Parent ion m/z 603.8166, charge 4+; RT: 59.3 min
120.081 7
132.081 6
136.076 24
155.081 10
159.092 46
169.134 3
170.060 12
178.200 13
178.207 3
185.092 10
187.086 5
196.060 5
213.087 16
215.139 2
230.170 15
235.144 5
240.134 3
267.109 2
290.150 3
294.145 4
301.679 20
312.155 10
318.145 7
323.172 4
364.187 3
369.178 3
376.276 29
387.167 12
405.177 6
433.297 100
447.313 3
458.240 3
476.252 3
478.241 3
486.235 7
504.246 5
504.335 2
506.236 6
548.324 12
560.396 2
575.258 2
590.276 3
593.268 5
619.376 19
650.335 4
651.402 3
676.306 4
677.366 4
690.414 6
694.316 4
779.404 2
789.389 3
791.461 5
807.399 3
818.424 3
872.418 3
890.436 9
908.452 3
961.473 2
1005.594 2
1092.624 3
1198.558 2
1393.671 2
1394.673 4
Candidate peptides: {"DPVPGYSVPAAEHSTITAWGK[TMT6plex]": 0.90}
Mods: a TMT 6/10/11-plex tag on K21 | Chemical formula: C107[13C]4H167N26[15N]O33 | Calculated monoisotopic mass: 2411.2324 Da | Mass error: +2.0 ppm | Share of listed intensity explained: 67% | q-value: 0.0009 | From protein: Nicotinamide phosphoribosyltransferase (Nampt, Q99KQ4) | Protein positions: 235-255 | Precursor neutral mass: 2411.237 Da
Explained peaks: 433.297 [y2], 159.092 [imm. W], 376.276 [y1], 136.076 [imm. Y], 301.679 [y3-NH3++], 619.376 [y3], 213.087 [b2], 230.170 [whole tag], 185.092 [a2], 155.081 [int. PG], 312.155 [b3], 318.145 [int. PGY], 506.236 [int. PAAEH], 690.414 [y4], 405.177 [int. PGYS], 791.461 [y5], 504.246 [int. PGYSV], 593.268 [int. PAAEHS], 294.145 [b3-H2O], 369.178 [int. PAAE], 1092.624 [y8], 240.134 [int. PAA], 267.109 [int. EH], 215.139 [int. TI], 1005.594 [y7]

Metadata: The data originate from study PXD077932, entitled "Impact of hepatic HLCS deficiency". The sample derives from Mus musculus. Experimental condition: run type: fraction series; material: liver; genotype: Hlcs floxed; time: 24 h fasted; tmt mix: eGFP-injected control and iCre-injected Hlcs liver knockout; fraction: 14. Proteins were proteolysed with trypsin. Fragment spectra were generated by HCD and measured on Orbitrap Fusion Lumos.